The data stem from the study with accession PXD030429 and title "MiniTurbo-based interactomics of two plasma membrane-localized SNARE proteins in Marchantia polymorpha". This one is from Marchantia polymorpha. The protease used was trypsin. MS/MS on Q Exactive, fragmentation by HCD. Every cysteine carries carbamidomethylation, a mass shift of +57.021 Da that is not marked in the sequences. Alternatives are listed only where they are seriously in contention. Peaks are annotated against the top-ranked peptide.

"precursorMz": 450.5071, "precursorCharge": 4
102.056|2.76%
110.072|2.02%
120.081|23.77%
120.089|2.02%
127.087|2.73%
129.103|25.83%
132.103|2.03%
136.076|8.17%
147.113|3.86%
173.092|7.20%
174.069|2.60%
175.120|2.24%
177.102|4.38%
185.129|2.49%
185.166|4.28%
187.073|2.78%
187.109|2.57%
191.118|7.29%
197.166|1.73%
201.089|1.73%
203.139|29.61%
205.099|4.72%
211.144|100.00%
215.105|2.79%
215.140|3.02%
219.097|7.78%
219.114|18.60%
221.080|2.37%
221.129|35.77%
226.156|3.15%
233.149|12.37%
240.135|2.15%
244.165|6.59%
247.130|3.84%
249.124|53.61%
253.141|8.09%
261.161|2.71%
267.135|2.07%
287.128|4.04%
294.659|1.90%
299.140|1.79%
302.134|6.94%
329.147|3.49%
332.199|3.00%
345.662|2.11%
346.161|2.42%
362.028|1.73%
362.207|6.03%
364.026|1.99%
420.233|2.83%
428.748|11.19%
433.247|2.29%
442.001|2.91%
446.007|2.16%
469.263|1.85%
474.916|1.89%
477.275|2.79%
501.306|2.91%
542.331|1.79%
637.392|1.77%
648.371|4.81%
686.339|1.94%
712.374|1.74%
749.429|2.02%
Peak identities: 147.11 -> y1 | 244.17 -> y2 | 501.31 -> y4 | 648.37 -> y5 | 749.43 -> y6 | 542.33 -> b5 | 428.75 -> b8²⁺ | 477.28 -> b9²⁺ | 129.10 -> y1-H2O | 226.16 -> y2-H2O | 420.23 -> b8-NH3²⁺ | 446.01 -> precursor-H2O⁴⁺ | 102.06 -> imm E | 120.08 -> imm F
Possible identities:
1. KLVNSKEGPPTFEKPK (strong, 90%)
Chemical formula: C82H135N21O24
Calculated monoisotopic mass: 1797.9989 Da
Precursor error: +0.2 ppm
Bond coverage: 8 of 15
Observed mass: 1797.999 Da
Stretches of unproven order: K1-S5, K6-G8, E13-K14